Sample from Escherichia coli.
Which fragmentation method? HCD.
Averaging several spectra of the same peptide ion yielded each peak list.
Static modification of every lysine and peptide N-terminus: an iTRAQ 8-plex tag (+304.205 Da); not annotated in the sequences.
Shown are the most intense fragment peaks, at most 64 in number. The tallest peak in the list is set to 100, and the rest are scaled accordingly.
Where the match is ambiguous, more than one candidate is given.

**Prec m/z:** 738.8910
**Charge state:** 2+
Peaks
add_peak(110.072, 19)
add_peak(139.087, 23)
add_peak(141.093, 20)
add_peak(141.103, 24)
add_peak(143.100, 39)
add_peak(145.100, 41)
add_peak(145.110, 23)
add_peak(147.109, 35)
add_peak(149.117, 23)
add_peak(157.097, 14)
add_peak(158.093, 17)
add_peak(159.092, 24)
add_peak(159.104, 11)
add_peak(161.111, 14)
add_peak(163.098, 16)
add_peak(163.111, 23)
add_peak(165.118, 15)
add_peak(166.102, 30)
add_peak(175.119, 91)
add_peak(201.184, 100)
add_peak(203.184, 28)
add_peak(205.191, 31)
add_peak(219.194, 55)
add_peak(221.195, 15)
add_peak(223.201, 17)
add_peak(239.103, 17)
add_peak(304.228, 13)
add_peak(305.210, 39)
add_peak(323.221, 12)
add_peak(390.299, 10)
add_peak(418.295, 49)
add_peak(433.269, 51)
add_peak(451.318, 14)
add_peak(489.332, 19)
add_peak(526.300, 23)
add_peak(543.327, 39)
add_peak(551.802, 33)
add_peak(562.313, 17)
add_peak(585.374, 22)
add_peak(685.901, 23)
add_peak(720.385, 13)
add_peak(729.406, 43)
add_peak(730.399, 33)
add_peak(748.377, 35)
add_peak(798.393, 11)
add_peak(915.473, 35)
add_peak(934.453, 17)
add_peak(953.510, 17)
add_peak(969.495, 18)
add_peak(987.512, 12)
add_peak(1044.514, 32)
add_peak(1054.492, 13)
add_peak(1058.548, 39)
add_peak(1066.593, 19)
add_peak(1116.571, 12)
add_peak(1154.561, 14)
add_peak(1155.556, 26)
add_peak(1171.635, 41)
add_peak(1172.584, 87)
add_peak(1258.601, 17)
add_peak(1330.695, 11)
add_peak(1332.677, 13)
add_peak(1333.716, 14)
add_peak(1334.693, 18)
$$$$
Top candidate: QEGEWPTGLR
How sure: 0.99
Monoisotopic mass: 1475.7675 Da
Intensity explained: 30%
Bond coverage: 5 of 9
Protein's organism: Escherichia coli
Stretches of unproven order: G3-E4, P6-L9
Peak annotations:
175.12	y1
433.27	b1
729.41	y6
305.21	intact tag
543.33	y5
915.47	y8
748.38	b4
730.40	y6 isotope
1044.51	y9
159.09	W immonium
526.30	y5-NH3
934.45	b5
562.31	b2
158.09	y1-NH3
720.39	a4